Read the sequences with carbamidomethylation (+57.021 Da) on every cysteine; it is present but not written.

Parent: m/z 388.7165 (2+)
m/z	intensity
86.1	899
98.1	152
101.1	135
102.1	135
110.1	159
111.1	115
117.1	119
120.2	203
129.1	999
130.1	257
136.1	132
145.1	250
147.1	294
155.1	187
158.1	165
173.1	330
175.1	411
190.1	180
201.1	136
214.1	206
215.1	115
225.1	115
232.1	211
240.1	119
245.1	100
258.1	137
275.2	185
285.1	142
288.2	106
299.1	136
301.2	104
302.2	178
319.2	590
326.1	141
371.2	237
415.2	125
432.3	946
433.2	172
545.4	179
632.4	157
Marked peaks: 175.1 y_1 | 319.2 y_3 | 432.3 y_4 | 545.4 y_5 | 632.4 y_6 | 145.1 b_2 | 232.1 b_3 | 158.1 y_1-NH3 | 245.1 y_2-NH3 | 301.2 y_3-H2O | 302.2 y_3-NH3 | 415.2 y_4-NH3 | 214.1 b_3-H2O | 117.1 a_2 | 86.1 immonium L/I | 433.2 y_4 isotope
Sequence: SGSIIGSR
P(correct): 90%
Also possible: nothing close
Modifications: none; Monoisotopic mass: 775.4188 Da; Precursor error: -0.5 ppm; Measured neutral mass: 775.418 Da

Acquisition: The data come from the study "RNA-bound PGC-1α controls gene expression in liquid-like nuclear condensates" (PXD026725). Organism of origin: Mus musculus. The study asks how the C-terminal domain of the transcriptional coactivator PGC-1α binds RNA and assembles protein complexes in muscle cells. Recombinant His-tagged PGC-1α CTD was used to pull down interacting proteins from C2C12 myotube nuclear extracts, with or without RNase treatment, against no-bait controls; TMT proteomics was also performed. Digest: trypsin. Fragment masses are of low resolution, good to about 0.5 m/z.